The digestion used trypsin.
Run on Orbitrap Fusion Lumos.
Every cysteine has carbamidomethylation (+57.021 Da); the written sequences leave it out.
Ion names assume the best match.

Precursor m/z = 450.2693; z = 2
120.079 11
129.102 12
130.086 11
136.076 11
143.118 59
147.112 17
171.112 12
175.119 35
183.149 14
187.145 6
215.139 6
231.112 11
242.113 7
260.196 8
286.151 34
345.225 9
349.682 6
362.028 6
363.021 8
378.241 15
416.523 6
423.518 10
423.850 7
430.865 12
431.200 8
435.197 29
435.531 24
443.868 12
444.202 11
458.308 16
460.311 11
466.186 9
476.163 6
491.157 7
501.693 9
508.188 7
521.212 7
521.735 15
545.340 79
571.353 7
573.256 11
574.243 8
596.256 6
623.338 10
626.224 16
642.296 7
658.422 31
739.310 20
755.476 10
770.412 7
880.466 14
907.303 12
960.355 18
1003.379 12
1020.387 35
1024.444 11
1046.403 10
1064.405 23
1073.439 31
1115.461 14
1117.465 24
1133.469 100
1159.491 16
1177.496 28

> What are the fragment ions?
| m/z | ion |
|---|---|
| 545.340 | y5 |
| 175.119 | y1 |
| 658.422 | y6 |
| 458.308 | y4 |
| 378.241 | y7^2 |
| 755.476 | y7 |
| 345.225 | y3 |
| 242.113 | b3 |

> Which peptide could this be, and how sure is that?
{"SGPLSILGR": "confident"}

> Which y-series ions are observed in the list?
y1, y3, y4, y5, y6 and y7.

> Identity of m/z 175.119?
m/z 175.119 is assigned as y1, that is, the last residue (R), charge 1+.

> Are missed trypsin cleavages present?
Zero missed sites.